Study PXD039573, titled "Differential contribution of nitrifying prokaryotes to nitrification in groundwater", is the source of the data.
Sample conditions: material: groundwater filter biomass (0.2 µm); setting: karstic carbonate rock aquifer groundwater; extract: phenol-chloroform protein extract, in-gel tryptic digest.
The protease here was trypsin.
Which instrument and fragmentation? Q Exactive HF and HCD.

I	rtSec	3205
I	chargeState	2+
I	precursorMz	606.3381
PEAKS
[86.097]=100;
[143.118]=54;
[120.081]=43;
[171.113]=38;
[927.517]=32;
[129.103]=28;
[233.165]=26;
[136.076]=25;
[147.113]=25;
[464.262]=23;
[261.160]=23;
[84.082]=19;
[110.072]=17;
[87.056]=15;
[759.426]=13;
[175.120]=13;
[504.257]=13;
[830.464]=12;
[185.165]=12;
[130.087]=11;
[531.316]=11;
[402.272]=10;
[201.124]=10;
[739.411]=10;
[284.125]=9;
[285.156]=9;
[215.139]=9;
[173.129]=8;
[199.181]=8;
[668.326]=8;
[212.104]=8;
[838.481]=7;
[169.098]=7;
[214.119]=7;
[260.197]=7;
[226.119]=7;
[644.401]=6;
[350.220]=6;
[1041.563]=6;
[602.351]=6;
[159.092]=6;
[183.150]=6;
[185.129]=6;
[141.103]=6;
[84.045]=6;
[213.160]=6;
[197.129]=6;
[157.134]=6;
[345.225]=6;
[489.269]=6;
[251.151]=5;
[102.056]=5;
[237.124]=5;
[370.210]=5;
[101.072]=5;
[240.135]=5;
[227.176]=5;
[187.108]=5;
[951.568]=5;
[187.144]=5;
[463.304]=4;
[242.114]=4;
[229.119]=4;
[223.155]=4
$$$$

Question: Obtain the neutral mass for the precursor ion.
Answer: Evaluating 2 × (m/z − 1.00728) gives 1210.662 Da.

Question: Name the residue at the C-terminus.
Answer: Lysine, K.

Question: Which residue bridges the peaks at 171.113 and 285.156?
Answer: The separation is 114.043, consistent with asparagine (N) at residue mass 114.043.

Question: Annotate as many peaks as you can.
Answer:
m/z 147.113: y1
m/z 260.197: y2
m/z 402.272: y4
m/z 531.316: y5
m/z 644.401: y6
m/z 759.426: y7
m/z 830.464: y8
m/z 927.517: y9
m/z 464.262: y9^2+
m/z 1041.563: y10
m/z 171.113: b2
m/z 285.156: b3
m/z 129.103: y1-H2O
m/z 130.087: y1-NH3
m/z 143.118: a2
m/z 141.103: internal-PA-CO
m/z 157.134: internal-AL-CO
m/z 169.098: internal-PA
m/z 185.129: internal-AL
m/z 201.124: internal-DI-CO
m/z 212.104: internal-NP
m/z 214.119: internal-VN
m/z 229.119: internal-DI
m/z 284.125: internal-PAD
m/z 84.045: Imm-E-H2O
m/z 84.082: Imm-K-NH3
m/z 86.097: Imm-L/I
m/z 87.056: Imm-N
m/z 102.056: Imm-E

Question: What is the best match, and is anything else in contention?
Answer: AVNPADIEAALK
Probability correct: 99%